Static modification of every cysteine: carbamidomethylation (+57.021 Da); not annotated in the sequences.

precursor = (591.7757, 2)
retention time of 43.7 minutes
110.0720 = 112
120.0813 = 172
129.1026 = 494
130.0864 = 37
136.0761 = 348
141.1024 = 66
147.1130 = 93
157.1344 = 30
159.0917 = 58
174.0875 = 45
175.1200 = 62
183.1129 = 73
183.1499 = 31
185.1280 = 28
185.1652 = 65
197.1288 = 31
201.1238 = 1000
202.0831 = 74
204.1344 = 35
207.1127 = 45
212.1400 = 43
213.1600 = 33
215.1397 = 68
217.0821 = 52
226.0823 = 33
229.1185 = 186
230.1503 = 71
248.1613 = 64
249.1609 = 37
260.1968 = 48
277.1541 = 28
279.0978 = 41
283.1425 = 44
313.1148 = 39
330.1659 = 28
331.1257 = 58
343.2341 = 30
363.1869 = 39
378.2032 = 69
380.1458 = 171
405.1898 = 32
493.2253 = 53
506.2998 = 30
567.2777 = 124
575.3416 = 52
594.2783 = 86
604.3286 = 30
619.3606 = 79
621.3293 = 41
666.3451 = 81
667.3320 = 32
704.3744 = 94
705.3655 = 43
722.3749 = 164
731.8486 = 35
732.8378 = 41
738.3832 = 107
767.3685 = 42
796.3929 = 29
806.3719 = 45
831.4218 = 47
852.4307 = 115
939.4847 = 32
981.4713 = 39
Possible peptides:
  NSEWVGFDTK	0.99
Modifications: none
Molecular formula: C53H75N13O18
Calculated monoisotopic mass: 1181.5353 Da
Share of listed intensity explained: 30%
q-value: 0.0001
Neutral mass: 1181.537 Da
Labelled peaks: {"147.1130": "y1", "248.1613": "y2", "363.1869": "y3", "567.2777": "y5", "666.3451": "y6", "852.4307": "y7", "981.4713": "y8", "202.0831": "b2", "331.1257": "b3", "129.1026": "y1-H2O", "130.0864": "y1-NH3", "230.1503": "y2-H2O", "493.2253": "y4-NH3", "313.1148": "b3-H2O", "174.0875": "a2", "120.0813": "imm(F)", "159.0917": "imm(W)"}

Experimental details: The sample comes from Danio rerio. Experimental condition: material: gastrointestinal tract. The proteins underwent trypsin digestion. Measured on Q Exactive HF (HCD).